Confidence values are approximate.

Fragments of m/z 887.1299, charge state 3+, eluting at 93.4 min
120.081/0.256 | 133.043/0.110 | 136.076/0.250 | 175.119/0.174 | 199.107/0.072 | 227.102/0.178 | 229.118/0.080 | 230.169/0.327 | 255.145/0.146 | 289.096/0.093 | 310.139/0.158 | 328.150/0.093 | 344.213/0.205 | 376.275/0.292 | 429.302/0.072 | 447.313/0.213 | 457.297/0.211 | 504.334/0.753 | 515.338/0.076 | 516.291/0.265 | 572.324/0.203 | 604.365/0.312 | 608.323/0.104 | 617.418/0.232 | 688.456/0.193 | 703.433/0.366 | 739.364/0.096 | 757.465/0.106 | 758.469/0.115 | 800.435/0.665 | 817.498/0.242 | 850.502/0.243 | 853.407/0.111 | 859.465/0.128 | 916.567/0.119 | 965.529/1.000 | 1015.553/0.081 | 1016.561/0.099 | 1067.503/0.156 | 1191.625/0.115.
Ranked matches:
1. (+229.16)-NLFVFDPETC(+57.02)AGYVEAIGAK(+229.16), probability 99%
Mass error: -3.4 ppm | Bond coverage: 14 of 19 | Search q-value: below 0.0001
Fragment assignments:
120.081/0.256 immonium F | 133.043/0.110 immonium C(cam) | 136.076/0.250 immonium Y | 175.119/0.174 n/a | 199.107/0.072 int. PE-CO | 227.102/0.178 int. PE | 229.118/0.080 int. VE | 230.169/0.327 tag ion | 255.145/0.146 n/a | 289.096/0.093 int. C(+57.02)AG | 310.139/0.158 int. PET-H2O | 328.150/0.093 int. PET | 344.213/0.205 b1 | 376.275/0.292 y1 | 429.302/0.072 a2 | 447.313/0.213 y2 | 457.297/0.211 b2 | 504.334/0.753 y3 | 515.338/0.076 n/a | 516.291/0.265 n/a | 572.324/0.203 n/a | 604.365/0.312 b3 | 608.323/0.104 n/a | 617.418/0.232 y4 | 688.456/0.193 y5 | 703.433/0.366 b4 | 739.364/0.096 n/a | 757.465/0.106 n/a | 758.469/0.115 n/a | 800.435/0.665 n/a | 817.498/0.242 y6 | 850.502/0.243 b5 | 853.407/0.111 n/a | 859.465/0.128 n/a | 916.567/0.119 y7 | 965.529/1.000 b6 | 1015.553/0.081 n/a | 1016.561/0.099 n/a | 1067.503/0.156 n/a | 1191.625/0.115 b8.

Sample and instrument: Material from Drosophila melanogaster was analysed. Experimental condition: material: embryos; time: 18-24 h after egg laying; extract: anti-HA immunoprecipitation; mixed conditions: BRWD3-HA IP and Oregon-R control IP, 3 replicates each. The peptides result from digestion with trypsin. Fragmentation: HCD; instrument: Orbitrap Fusion.